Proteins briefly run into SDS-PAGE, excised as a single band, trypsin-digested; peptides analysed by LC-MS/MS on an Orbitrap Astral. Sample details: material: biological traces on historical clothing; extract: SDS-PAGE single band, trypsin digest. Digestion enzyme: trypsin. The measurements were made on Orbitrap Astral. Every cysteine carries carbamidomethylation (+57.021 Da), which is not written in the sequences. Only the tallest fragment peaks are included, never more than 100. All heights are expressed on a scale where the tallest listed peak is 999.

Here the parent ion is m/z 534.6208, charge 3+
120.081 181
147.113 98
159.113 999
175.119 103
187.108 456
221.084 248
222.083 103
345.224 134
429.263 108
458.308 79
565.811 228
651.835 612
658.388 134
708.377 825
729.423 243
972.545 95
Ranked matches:
1) SVLGDSADKAAELIGR, almost certain, 99%
Modifications: none; Formula: C67H116N20O25; Calculated mass: 1600.8420 Da; Explained intensity: 86%; Observed mass: 1600.841 Da; Stretches of unproven order: S1-V2, G4-D5, S6-A7, A11-E12, I14-G15
Interpreted peaks:
a2: 159.113
y14 2+: 708.377
y13 2+: 651.835
b2: 187.108
y7: 729.423
y11 2+: 565.811
y3: 345.224
y6: 658.388
y8 2+: 429.263
y1: 175.119
y9: 972.545
y4: 458.308